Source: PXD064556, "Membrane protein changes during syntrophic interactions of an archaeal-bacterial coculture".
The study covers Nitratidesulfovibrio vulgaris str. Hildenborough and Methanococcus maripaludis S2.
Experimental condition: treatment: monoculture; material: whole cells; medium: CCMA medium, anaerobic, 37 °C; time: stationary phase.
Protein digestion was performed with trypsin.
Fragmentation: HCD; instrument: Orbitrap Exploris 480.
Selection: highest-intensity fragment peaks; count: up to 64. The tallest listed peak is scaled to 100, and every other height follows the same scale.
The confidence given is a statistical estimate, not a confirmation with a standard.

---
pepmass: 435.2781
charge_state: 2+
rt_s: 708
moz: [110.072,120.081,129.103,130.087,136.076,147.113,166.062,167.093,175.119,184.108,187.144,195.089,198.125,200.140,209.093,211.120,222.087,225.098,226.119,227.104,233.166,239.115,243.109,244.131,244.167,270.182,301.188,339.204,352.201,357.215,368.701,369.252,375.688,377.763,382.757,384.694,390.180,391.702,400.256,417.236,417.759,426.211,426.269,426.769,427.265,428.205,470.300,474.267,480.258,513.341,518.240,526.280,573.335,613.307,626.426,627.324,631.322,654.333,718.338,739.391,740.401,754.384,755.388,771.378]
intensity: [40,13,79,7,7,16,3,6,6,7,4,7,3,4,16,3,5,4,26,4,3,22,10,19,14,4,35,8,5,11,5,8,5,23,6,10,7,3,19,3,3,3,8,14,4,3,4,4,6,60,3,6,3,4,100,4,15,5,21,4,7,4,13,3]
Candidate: DKILVGPK (99%)
PTMs: none
Formula: C40H72N10O11
Theoretical neutral mass: 868.5382 Da
Error: +4.0 ppm
Protein match: Conserved hypothetical archaeal protein (MMP1703, Q6LWK6)
Position in protein: 147-154
Species: Methanococcus maripaludis
Fragment ions: 147.113 is y1 +K | 244.167 is y2 +P | 301.188 is y3 +G | 400.256 is y4 +V | 513.341 is y5 +L | 626.426 is y6 +I | 377.763 is y7 2+ +K | 244.131 is b2 +DK | 357.215 is b3 +I | 470.300 is b4 +L | 129.103 is y1-H2O | 130.087 is y1-NH3 | 369.252 is y7-NH3 2+ | 226.119 is b2-H2O | 227.104 is b2-NH3 | 339.204 is b3-H2O | 426.269 is precursor-H2O 2+ | 270.182 is internal LVG